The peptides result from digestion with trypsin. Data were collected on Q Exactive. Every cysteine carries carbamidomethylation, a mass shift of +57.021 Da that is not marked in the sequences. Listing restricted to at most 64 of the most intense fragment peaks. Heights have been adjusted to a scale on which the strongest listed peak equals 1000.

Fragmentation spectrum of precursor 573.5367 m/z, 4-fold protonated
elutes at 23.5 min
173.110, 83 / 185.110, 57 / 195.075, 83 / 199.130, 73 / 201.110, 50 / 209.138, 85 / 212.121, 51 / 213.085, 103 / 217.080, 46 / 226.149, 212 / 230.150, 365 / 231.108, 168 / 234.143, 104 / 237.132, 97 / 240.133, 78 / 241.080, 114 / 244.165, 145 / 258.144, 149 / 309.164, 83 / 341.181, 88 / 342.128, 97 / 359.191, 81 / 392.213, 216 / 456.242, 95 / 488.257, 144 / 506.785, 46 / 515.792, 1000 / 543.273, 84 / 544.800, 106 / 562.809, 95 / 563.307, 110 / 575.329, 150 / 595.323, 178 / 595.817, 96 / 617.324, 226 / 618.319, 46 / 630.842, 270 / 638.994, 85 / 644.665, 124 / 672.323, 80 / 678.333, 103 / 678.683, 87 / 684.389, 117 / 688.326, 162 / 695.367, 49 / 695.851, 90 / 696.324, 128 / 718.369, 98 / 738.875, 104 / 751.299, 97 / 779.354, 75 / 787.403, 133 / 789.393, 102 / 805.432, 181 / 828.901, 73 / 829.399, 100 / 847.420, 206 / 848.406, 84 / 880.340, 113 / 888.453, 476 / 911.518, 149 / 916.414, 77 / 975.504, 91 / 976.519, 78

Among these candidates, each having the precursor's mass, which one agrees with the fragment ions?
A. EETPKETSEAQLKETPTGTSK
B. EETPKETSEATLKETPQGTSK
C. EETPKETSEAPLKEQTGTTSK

Option B.

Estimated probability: 99%
Matched peaks:
234.143 y(2)
392.213 y(4)
617.324 y(6)
309.164 y(6)^2
718.369 y(7)
847.420 y(8)
975.504 y(9)
488.257 y(9)^2
544.800 y(10)^2
595.323 y(11)^2
630.842 y(12)^2
695.367 y(13)^2
738.875 y(14)^2
789.393 y(15)^2
644.665 y(18)^3
829.399 y(8)-H2O
241.080 b(2)-H2O
342.128 b(3)-H2O
696.324 b(6)-H2O
828.901 b(15)-H2O^2
341.181 internal KET-H2O
359.191 internal KET
456.242 internal ETPK
543.273 internal PKETS